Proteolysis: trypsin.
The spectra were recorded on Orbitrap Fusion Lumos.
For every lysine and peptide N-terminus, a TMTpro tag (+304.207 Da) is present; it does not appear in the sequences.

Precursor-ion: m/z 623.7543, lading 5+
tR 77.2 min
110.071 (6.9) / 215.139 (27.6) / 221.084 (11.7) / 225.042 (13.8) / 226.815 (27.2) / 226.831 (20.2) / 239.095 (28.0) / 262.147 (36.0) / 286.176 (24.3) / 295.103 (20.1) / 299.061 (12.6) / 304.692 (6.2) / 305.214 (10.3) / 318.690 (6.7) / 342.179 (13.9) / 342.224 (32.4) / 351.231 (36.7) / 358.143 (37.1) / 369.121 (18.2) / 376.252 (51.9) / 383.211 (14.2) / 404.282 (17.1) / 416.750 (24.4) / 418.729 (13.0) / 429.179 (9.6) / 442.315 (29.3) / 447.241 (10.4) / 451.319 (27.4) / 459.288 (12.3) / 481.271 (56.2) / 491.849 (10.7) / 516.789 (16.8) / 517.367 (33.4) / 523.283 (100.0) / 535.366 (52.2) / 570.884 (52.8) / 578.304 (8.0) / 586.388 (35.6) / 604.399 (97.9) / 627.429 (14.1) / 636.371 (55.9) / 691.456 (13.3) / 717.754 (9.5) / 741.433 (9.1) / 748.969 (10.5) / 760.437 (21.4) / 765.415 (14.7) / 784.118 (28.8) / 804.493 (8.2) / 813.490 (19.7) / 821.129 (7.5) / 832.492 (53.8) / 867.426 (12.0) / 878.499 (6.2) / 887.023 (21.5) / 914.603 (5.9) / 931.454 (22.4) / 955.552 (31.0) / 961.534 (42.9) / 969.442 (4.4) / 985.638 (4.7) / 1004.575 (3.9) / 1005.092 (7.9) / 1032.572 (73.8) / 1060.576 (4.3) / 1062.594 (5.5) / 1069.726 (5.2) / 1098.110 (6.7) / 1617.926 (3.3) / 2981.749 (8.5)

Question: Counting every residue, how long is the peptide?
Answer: Residues: 21.

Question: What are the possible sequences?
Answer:
* AM[Oxidation]IEAGAAAVHFEDQLASVKK | 95%

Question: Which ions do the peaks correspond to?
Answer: [(523.28, "b2"), (636.37, "b3"), (570.88, "y5^2+"), (535.37, "y4^2+"), (376.25, "b1"), (955.55, "y11^2+"), (442.32, "y2^2+"), (784.12, "y17^3+"), (451.32, "y1"), (931.45, "b15^2+"), (887.02, "y10^2+"), (760.44, "y16^3+"), (813.49, "y9^2+"), (765.42, "b4"), (627.43, "y6^2+"), (691.46, "y7^2+"), (459.29, "b2-64"), (867.43, "b14^2+"), (491.85, "y3^2+"), (748.97, "y8^2+"), (305.21, "tag ion"), (717.75, "y14^3+"), (741.43, "y15^3+"), (804.49, "y9-18^2+"), (1005.09, "y12^2+"), (110.07, "immonium H"), (1069.73, "y4")]